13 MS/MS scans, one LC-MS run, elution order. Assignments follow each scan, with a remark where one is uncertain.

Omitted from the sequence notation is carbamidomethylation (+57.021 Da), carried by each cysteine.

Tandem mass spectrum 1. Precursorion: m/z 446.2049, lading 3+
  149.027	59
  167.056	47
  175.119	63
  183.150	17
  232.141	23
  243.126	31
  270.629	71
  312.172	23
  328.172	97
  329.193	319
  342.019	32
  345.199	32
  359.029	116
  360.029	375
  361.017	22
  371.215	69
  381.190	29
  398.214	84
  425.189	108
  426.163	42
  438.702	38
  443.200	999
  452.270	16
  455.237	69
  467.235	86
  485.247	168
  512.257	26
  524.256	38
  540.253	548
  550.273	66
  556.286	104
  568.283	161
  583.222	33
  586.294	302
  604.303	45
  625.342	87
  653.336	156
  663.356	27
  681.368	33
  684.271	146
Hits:
- RGNDPLTSS[+79.9663]PGR (90%)
- RGNDPLTS[+79.9663]SPGR (10%)
The doubt is over which residue is modified.
PTMs: phosphorylation on S9 | Calculated mass: 1335.5932 Da
Peaks accounted for under the best match: 175.119 is y(1); 232.141 is y(2); 243.126 is y(5)-H3PO4^2; 270.629 is b(5)^2; 328.172 is b(3); 329.193 is y(3); 398.214 is y(4)-H3PO4; 425.189 is b(4)-H2O; 438.702 is y(8)-H2O^2; 443.200 is b(4); 485.247 is y(5)-H3PO4; 512.257 is a(5); 540.253 is b(5); 583.222 is y(5); 586.294 is y(6)-H3PO4; 625.342 is a(6); 653.336 is b(6); 684.271 is y(6)

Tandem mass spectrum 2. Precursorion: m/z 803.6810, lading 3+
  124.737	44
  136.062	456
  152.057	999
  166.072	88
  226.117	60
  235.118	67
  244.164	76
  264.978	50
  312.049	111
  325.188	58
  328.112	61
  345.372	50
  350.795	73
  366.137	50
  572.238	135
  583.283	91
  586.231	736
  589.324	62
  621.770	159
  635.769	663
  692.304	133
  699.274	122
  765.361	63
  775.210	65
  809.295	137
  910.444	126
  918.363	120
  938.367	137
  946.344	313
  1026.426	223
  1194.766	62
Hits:
- [-17.0265]-QESCSPHHPQVLAQQGSGSS[+79.9663]PK (55%)
- [-17.0265]-QESCSPHHPQVLAQQGSGS[+79.9663]SPK (20%)
- [-17.0265]-QESCSPHHPQVLAQQGS[+79.9663]GSSPK (15%)
The doubt is over which residue is modified.
Peaks accounted for under the best match: 226.117 is internal PQ; 235.118 is internal PH; 244.164 is y(2); 325.188 is internal PQV; 328.112 is b(3); 586.231 is b(10)^2; 635.769 is b(11)^2; 692.304 is b(12)^2; 699.274 is y(7); 809.295 is b(7); 938.367 is y(9)-NH3; 946.344 is b(8); 1026.426 is y(10)

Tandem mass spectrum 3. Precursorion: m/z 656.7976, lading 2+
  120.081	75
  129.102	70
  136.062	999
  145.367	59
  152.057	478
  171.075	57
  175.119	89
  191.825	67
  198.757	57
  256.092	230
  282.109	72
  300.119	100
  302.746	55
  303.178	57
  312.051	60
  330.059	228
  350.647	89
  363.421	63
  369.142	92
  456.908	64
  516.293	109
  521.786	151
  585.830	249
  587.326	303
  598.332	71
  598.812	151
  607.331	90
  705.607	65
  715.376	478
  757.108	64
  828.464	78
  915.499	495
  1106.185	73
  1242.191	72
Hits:
- S[+79.9663]TESLQANVQR (75%)
- ST[+79.9663]ESLQANVQR (25%)
The doubt is over which residue is modified.
Peaks accounted for under the best match: 171.075 is b(2)-H3PO4; 175.119 is y(1); 300.119 is b(3)-H3PO4; 303.178 is y(2); 516.293 is y(4); 587.326 is y(5); 715.376 is y(6); 828.464 is y(7); 915.499 is y(8)

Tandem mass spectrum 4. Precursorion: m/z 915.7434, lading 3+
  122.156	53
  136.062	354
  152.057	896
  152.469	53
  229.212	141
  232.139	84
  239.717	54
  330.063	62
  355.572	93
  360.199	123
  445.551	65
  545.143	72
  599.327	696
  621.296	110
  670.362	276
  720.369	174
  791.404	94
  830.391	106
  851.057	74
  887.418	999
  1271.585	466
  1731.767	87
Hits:
- SAAGS[+79.9663]PPAVAAAGSGNGAGGGGGVGCAPAAGAGR (70%)
- S[+79.9663]AAGSPPAVAAAGSGNGAGGGGGVGCAPAAGAGR (15%)
The doubt is over which residue is modified.
Peaks accounted for under the best match: 232.139 is y(2); 360.199 is y(4); 599.327 is y(7); 621.296 is b(8)-H3PO4; 670.362 is y(8); 720.369 is b(9)-H3PO4; 791.404 is b(10)-H3PO4; 830.391 is y(9); 887.418 is y(10); 1271.585 is y(16)

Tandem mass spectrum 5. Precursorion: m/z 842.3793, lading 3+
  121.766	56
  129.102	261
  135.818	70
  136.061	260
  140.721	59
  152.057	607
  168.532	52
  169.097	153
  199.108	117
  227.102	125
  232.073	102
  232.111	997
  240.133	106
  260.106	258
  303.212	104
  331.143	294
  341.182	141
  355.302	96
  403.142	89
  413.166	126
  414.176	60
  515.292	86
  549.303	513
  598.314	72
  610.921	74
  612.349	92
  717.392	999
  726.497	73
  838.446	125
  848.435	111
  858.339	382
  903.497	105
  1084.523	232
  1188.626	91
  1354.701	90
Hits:
- CVACQNPDKPS[+79.9663]PSTSVPAPASFK (85%)
PTMs: phosphorylation on S11 | Calculated mass: 2524.1128 Da
Peaks accounted for: 129.102 is y(1)-H2O; 169.097 is internal PA; 232.073 is internal AC; 232.111 is a(2); 240.133 is internal APA; 260.106 is b(2); 331.143 is b(3); 341.182 is internal PDK; 403.142 is internal CQN; 549.303 is y(5); 717.392 is y(7); 903.497 is y(9); 1084.523 is y(21)-H3PO4^2; 1188.626 is y(12); 1354.701 is y(14)-H3PO4

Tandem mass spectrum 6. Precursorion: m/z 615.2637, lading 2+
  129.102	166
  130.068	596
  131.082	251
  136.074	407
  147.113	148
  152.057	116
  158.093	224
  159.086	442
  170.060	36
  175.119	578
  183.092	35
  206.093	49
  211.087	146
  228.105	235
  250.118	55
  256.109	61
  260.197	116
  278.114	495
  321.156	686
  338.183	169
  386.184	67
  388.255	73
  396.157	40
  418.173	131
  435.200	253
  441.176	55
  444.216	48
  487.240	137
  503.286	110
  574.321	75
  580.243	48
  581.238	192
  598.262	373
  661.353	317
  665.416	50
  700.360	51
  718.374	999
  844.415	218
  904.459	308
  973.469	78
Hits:
- SAS[+79.9663]WGSADQLK (95%)
- S[+79.9663]ASWGSADQLK (5%)
The doubt is over which residue is modified.
PTMs: phosphorylation on S3 | Calculated mass: 1228.5125 Da
Peaks accounted for under the best match: 129.102 is y(1)-H2O; 131.082 is a(2); 147.113 is y(1); 260.197 is y(2); 388.255 is y(3); 444.216 is y(8)-NH3^2; 487.240 is y(9)-H3PO4^2; 503.286 is y(4); 574.321 is y(5); 661.353 is y(6); 700.360 is y(7)-H2O; 718.374 is y(7); 904.459 is y(8); 973.469 is y(9)-H3PO4

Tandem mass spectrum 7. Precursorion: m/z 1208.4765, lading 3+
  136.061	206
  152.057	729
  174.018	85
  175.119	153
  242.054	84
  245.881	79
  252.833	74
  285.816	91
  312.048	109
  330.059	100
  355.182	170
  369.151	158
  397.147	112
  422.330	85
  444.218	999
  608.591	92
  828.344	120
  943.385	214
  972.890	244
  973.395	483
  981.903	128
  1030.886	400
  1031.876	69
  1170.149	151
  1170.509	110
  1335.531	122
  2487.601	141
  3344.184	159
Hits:
- DSGHGSTSVDSEGFSIPDTGSHCSSEYAASS[+79.9663]PGDR (45%)
- DSGHGSTSVDSEGFSIPDTGSHCSSEYAAS[+79.9663]SPGDR (5%)
The doubt is over which residue is modified.
Peaks accounted for under the best match: 175.119 is y(1); 369.151 is a(4); 397.147 is b(4); 444.218 is y(4); 828.344 is b(9); 943.385 is b(10); 981.903 is y(19)-H3PO4^2; 1030.886 is y(19)^2

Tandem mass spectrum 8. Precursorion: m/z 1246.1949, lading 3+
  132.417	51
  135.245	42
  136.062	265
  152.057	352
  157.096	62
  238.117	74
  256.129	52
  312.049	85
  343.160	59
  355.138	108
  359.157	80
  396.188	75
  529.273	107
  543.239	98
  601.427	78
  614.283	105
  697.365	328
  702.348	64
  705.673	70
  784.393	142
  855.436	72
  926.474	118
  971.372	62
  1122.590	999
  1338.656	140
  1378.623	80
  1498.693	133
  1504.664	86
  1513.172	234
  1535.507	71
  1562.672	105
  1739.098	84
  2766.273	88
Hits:
- SPASAEAPGDSGERS[+79.9663]EGEAMEICSEPVAASPAPAGER (45%)
- SPASAEAPGDS[+79.9663]GERSEGEAMEICSEPVAASPAPAGER (45%)
The doubt is over which residue is modified.
Peaks accounted for under the best match: 157.096 is a(2); 238.117 is b(3)-H2O; 256.129 is b(3); 343.160 is b(4); 359.157 is internal ASAE; 396.188 is b(5)-H2O; 529.273 is y(5); 543.239 is b(6); 614.283 is b(7); 697.365 is y(7); 784.393 is y(8); 855.436 is y(9); 926.474 is y(10); 1122.590 is y(12); 1338.656 is y(14); 1378.623 is y(27)-H3PO4^2; 1498.693 is y(15); 1513.172 is y(30)-H3PO4^2

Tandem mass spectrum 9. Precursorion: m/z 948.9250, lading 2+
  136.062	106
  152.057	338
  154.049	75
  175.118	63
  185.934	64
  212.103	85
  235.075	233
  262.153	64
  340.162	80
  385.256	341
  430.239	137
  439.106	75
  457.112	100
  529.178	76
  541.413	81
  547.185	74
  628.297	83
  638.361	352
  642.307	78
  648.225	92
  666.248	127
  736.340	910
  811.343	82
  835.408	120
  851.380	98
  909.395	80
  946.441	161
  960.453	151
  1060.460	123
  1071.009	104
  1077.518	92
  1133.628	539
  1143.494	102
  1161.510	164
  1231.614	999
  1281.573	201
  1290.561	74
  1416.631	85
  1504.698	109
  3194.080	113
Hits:
- SM[+15.9949]GTGDTPGLEVPSS[+79.9663]PLR (75%)
- SM[+15.9949]GTGDTPGLEVPS[+79.9663]SPLR (10%)
The doubt is over which residue is modified.
Peaks accounted for under the best match: 175.118 is y(1); 235.075 is b(2); 385.256 is y(3); 547.185 is b(6)-H2O; 638.361 is y(6)-H3PO4; 648.225 is b(7)-H2O; 666.248 is b(7); 736.340 is y(6); 835.408 is y(7); 946.441 is y(8)-H2O; 1077.518 is y(9); 1133.628 is y(11)-H3PO4; 1143.494 is b(12)-H2O; 1161.510 is b(12); 1231.614 is y(11); 1504.698 is y(14)

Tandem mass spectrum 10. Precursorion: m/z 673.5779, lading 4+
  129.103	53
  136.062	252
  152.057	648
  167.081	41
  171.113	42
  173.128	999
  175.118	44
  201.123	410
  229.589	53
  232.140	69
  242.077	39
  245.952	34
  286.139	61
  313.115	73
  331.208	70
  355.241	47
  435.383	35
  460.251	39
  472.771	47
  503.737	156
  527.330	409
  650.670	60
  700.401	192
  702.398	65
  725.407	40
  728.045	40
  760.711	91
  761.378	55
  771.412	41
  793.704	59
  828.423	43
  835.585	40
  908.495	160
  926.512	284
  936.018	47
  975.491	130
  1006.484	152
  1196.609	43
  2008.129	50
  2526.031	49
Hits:
- SLLGDSAPTLHLNKGT[+79.9663]PSQS[+79.9663]PVVGR (40%)
- SLLGDSAPT[+79.9663]LHLNKGTPSQS[+79.9663]PVVGR (30%)
- SLLGDSAPTLHLNKGT[+79.9663]PS[+79.9663]QSPVVGR (10%)
- SLLGDS[+79.9663]APTLHLNKGTPSQS[+79.9663]PVVGR (5%)
The doubt is over which residue is modified.
Peaks accounted for under the best match: 171.113 is internal LG; 173.128 is a(2); 175.118 is y(1); 201.123 is b(2); 232.140 is y(2); 286.139 is internal LGD; 331.208 is y(3); 503.737 is y(9)^2; 527.330 is y(5); 908.495 is y(9)-H3PO4; 975.491 is y(18)-H3PO4^2

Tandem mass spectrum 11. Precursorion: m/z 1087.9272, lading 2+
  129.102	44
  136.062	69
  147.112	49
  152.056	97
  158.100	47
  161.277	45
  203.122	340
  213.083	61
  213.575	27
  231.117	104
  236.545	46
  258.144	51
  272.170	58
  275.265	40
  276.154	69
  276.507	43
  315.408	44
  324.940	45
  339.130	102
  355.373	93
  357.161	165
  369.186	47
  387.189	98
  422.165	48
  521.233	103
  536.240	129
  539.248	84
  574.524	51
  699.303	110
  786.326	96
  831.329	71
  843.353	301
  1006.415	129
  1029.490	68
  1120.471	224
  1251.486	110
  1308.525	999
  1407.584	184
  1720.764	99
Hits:
- MVGS[+79.9663]PDTVGMNYGSYMEEK (98%)
PTMs: phosphorylation on S4 | Calculated mass: 2173.8407 Da | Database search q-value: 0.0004
Peaks accounted for: 129.102 is y(1)-H2O; 147.112 is y(1); 203.122 is a(2); 231.117 is b(2); 258.144 is y(2)-H2O; 276.154 is y(2); 357.161 is b(4)-H3PO4; 387.189 is y(3)-H2O; 422.165 is internal NYGS; 536.240 is y(4); 699.303 is y(5); 786.326 is y(6); 843.353 is y(7); 1006.415 is y(8); 1120.471 is y(9); 1251.486 is y(10); 1308.525 is y(11); 1407.584 is y(12)

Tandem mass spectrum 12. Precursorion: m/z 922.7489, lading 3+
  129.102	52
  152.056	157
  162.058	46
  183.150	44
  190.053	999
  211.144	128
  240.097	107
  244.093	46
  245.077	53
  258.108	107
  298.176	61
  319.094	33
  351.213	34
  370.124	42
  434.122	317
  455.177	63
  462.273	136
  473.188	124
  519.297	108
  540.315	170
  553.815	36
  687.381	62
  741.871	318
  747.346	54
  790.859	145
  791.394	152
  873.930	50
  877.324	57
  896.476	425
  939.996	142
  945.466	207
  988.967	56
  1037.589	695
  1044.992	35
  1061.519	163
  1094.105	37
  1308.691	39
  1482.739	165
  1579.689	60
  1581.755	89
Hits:
- [+42.0106]-M[+15.9949]EDLDQSPLVSSSDS[+79.9663]PPRPQPAFK (85%)
- [+42.0106]-M[+15.9949]EDLDQSPLVSS[+79.9663]SDSPPRPQPAFK (5%)
- [+42.0106]-M[+15.9949]EDLDQSPLVSSS[+79.9663]DSPPRPQPAFK (5%)
The doubt is over which residue is modified.
PTMs: acetylation on the N-terminus, oxidation on M1 and phosphorylation on S15 | Calculated mass: 2765.2255 Da
Peaks accounted for under the best match: 129.102 is y(1)-H2O; 162.058 is a(1); 183.150 is internal PL-CO; 190.053 is b(1); 211.144 is internal PL; 244.093 is internal DQ; 245.077 is internal ED; 298.176 is internal SPL; 319.094 is b(2); 351.213 is internal PPR; 370.124 is b(3)-CH4SO; 434.122 is b(3); 462.273 is y(4); 473.188 is internal EDLD; 519.297 is y(9)^2; 553.815 is y(10)-H3PO4^2; 687.381 is y(6); 741.871 is y(14)-H3PO4^2; 747.346 is y(13)^2; 790.859 is y(14)^2; 877.324 is b(7); 896.476 is y(17)-H3PO4^2; 939.996 is y(18)-H3PO4^2; 945.466 is y(17)^2; 988.967 is y(18)^2; 1037.589 is y(9); 1061.519 is y(20)-H3PO4^2; 1482.739 is y(14)-H3PO4

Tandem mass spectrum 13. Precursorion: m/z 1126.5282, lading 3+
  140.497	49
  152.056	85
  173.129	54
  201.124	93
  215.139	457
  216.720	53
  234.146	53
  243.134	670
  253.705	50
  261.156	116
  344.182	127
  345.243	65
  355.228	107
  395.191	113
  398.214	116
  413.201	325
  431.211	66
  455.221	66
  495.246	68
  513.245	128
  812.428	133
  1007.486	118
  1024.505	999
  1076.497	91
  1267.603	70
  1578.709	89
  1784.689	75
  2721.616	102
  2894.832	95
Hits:
- IETSIGQSTVIIDLTEDS[+79.9663]NEQPDSLVDHNK (30%)
- IETSIGQS[+79.9663]TVIIDLTEDSNEQPDSLVDHNK (25%)
- IETSIGQSTVIIDLT[+79.9663]EDSNEQPDSLVDHNK (15%)
- IETSIGQST[+79.9663]VIIDLTEDSNEQPDSLVDHNK (15%)
The doubt is over which residue is modified.
Peaks accounted for under the best match: 173.129 is internal SI-CO; 201.124 is internal SI; 215.139 is a(2); 243.134 is b(2); 261.156 is y(2); 344.182 is b(3); 398.214 is y(3); 413.201 is b(4)-H2O; 431.211 is b(4); 455.221 is y(8)-H2O^2; 513.245 is y(4); 812.428 is y(7); 1007.486 is y(9)-NH3; 1024.505 is y(9)

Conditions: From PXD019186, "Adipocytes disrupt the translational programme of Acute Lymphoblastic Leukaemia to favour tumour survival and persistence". The sample was prepared from Homo sapiens. The sample: strain: Nalm-6; material: leukaemia cells isolated from co-culture; health: acute lymphoblastic leukaemia; medium: RPMI 1640 with 10% FBS; extract: phosphopeptides (TiO2 enrichment). The digest was prepared with trypsin. Acquired on Q Exactive.